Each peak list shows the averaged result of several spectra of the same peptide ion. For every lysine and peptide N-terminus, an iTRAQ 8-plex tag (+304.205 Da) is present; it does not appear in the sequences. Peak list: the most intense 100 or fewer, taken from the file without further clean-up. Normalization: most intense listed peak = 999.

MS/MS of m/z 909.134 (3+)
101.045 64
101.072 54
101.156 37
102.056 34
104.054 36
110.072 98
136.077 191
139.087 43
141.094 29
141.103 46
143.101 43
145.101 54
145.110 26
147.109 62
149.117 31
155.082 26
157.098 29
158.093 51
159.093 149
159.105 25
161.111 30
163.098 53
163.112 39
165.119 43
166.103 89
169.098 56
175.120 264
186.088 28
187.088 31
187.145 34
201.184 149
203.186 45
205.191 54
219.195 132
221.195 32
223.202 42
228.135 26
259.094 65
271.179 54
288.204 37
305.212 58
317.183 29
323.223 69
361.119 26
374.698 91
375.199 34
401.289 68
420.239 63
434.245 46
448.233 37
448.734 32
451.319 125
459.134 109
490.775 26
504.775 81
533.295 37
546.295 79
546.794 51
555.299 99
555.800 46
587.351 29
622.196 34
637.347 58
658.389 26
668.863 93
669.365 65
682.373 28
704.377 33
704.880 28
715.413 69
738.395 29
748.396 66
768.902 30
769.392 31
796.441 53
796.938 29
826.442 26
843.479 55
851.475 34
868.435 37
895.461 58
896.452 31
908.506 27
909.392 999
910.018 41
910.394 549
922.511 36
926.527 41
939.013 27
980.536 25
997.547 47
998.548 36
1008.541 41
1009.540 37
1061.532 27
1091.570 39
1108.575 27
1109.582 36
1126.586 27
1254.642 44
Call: RGDDFITLNAEQAM(+15.99)QGAADILR
Estimated confidence: 99%
PTMs: oxidation on M14 | Formula: C108[13C]7H189N34[15N]O39S | Calculated monoisotopic mass: 2724.3808 Da | Organism: Escherichia coli | Stretches of unproven order: R1-D3, L8-N9, A13-M14, A18-D19
Ions assigned: 101.072 immonium Q, 102.056 immonium E, 104.054 immonium M, 158.093 y1-NH3, 175.120 y1, 271.179 y2-NH3, 288.204 y2, 305.212 tag ion, 317.183 b3(2+), 374.698 b4(2+), 375.199 b4(2+) 13C, 401.289 y3, 448.233 b5(2+), 448.734 b5(2+) 13C, 504.775 b6(2+), 546.295 b7-H2O(2+), 546.794 b7-H2O(2+) 13C, 555.299 b7(2+), 555.800 b7(2+) 13C, 587.351 y5, 658.389 y6, 668.863 b9(2+), 669.365 b9(2+) 13C, 704.377 b10(2+), 704.880 b10(2+) 13C, 715.413 y7, 748.396 b4, 768.902 b11(2+), 769.392 b11(2+) 13C, 826.442 y8-NH3, 843.479 y8, 895.461 b5, 896.452 b5 13C, 980.536 a6, 997.547 y10-CH4SO, 998.548 y10-CH4SO 13C, 1008.541 b6, 1009.540 b6 13C, 1061.532 y10, 1091.570 b7-H2O, 1109.582 b7, 1254.642 y12-CH4SO

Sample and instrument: The sample is from Escherichia coli. The fragmentation method was HCD.